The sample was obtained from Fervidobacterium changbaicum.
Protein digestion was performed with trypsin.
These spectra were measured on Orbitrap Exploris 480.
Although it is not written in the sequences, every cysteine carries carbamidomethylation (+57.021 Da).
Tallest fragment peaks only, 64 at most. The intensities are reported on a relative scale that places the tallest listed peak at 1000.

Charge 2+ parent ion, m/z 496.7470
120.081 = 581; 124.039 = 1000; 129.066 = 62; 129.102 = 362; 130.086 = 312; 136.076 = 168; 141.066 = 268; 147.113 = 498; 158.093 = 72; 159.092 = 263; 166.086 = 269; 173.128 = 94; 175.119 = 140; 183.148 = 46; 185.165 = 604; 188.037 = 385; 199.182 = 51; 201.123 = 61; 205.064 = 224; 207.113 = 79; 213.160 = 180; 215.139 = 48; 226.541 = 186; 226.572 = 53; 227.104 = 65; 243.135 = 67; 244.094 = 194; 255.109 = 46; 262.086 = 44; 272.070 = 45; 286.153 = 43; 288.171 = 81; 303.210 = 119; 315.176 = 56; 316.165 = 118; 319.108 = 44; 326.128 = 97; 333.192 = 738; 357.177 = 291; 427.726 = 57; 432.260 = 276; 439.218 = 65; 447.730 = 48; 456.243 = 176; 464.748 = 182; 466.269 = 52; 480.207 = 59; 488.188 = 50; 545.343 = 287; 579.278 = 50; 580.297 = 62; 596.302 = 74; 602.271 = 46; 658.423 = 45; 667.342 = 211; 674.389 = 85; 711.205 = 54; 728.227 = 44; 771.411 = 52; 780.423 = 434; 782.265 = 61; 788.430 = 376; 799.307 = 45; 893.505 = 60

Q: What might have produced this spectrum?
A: GM[+15.9949]NELVWK
Match probability: 99%

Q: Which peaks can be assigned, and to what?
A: 147.11 y1; 333.19 y2; 432.26 y3; 545.34 y4; 674.39 y5; 788.43 y6; 205.06 b2; 319.11 b3; 129.10 y1-H2O; 130.09 y1-NH3; 316.17 y2-NH3; 141.07 b2-CH4SO; 255.11 b3-CH4SO; 596.30 b6-CH4SO; 464.75 precursor-CH4SO 2+; 357.18 internal NEL; 456.24 internal NELV; 159.09 immonium W

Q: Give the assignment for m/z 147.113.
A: The signal at m/z 147.113 corresponds to y1, namely the last residue (K), charge 1+.

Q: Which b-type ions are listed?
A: b2 and b3.

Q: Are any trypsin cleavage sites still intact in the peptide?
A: There are none.

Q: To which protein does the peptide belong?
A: M18 family aminopeptidase (CBS1_02125, A0ABX5QQN0), residues 2 to 9.